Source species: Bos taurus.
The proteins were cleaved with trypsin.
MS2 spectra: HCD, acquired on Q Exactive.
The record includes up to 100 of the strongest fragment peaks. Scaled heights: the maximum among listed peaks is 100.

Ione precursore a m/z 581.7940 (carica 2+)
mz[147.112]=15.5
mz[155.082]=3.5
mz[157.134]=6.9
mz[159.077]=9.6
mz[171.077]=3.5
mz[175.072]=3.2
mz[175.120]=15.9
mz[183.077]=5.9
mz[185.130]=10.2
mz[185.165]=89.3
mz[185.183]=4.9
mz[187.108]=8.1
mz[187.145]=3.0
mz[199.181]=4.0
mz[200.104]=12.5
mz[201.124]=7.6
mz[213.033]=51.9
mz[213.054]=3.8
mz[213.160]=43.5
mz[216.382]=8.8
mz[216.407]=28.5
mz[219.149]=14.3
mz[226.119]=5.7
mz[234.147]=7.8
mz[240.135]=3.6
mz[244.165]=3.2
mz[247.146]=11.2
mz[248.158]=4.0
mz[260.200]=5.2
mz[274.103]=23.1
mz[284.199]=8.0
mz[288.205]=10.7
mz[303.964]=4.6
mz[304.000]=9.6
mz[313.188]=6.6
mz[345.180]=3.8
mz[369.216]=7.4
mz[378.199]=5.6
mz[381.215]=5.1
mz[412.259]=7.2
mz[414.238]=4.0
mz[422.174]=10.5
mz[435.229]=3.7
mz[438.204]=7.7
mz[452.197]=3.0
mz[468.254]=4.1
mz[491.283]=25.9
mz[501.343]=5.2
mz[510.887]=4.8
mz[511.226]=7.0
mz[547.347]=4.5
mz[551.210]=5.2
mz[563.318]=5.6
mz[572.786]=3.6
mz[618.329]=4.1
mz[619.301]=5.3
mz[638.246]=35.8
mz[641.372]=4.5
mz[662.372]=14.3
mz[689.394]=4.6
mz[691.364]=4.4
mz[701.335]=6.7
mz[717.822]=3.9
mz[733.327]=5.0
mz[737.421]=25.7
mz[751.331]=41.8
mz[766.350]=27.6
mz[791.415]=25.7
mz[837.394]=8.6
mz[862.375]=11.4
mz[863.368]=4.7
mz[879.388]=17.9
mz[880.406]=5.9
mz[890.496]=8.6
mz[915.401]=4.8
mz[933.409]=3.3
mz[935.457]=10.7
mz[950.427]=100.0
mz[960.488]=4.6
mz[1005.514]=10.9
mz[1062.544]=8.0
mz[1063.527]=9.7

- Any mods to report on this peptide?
  Modified: yes (carbamidomethylation on C8).

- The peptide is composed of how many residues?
  10 residues in total.

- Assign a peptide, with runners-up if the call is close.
  VIAQLSEC(cam)DK (prob. 99%)

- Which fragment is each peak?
  147.112 [y1 +K] | 422.174 [y3 +C(cam)D] | 551.210 [y4 +E] | 638.246 [y5 +S] | 751.331 [y6 +L] | 879.388 [y7 +Q] | 950.427 [y8 +A] | 1063.527 [y9 +I] | 213.160 [b2 +VI] | 284.199 [b3 +A] | 412.259 [b4 +Q] | 733.327 [y6-H2O] | 862.375 [y7-NH3] | 933.409 [y8-NH3] | 185.165 [a2] | 572.786 [precursor-H2O²⁺] | 157.134 [int. IA-CO] | 185.130 [int. IA] | 200.104 [int. AQ] | 201.124 [int. LS] | 313.188 [int. IAQ]

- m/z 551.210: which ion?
  At m/z 551.210: y4, corresponding to the last 4 residues (ECDK), charge 1+.

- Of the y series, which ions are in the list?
  y1, y3, y4, y5, y6, y7, y8 and y9.

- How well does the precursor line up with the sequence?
  The theoretical value, m/z 581.7923, yields a relative error of +3.0 ppm.